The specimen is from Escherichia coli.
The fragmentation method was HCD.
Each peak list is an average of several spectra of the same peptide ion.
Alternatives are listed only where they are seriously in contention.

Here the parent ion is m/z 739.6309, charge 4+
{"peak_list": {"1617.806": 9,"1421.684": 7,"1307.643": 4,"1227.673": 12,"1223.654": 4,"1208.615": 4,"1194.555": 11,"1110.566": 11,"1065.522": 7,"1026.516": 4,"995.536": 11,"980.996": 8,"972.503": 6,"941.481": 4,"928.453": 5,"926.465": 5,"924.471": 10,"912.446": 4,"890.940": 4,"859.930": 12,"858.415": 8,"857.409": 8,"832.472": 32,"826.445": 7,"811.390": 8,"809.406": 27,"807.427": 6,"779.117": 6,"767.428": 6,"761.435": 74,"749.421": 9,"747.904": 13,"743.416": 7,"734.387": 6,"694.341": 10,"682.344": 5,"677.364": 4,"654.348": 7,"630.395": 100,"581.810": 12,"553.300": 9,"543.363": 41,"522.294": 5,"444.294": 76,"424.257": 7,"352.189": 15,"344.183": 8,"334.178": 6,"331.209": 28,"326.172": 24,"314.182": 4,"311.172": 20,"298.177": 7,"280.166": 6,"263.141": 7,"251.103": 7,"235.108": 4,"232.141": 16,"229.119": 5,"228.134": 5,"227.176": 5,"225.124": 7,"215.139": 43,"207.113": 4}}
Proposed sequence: EITPVNIEEELKSSYLDYAMSVIVGR, 0.99
Modifications: none | Chemical formula: C131H211N31O44S | Protein match: DNA gyrase subunit A (gyrA, P0AES4) | Position in protein: 7-32 | Species: Escherichia coli
Ion assignments:
y6+ 630.40
y4+ 444.29
y7+ 761.44
a2+ 215.14
y5+ 543.36
y8+ 832.47
y3+ 331.21
b3-H2O+ 326.17
internal-PVN 311.17
y2+ 232.14
y10+ 1110.57
y9+ 995.54
b7-H2O+ 749.42
internal-PVNIE 553.30
b3+ 344.18
b17++ 981.00
internal-SY 251.10
internal-TPV 298.18
internal-PVNI 424.26
b2-H2O+ 225.12
b6+ 654.35
internal-TPV-H2O 280.17
b7+ 767.43
internal-NI 228.13
internal-PVNIEE 682.34
internal-LD 229.12
b5-H2O+ 522.29
y21++ 1208.62
y11+ 1223.65
y3-NH3+ 314.18
internal-YA 235.11
internal-YA-CO 207.11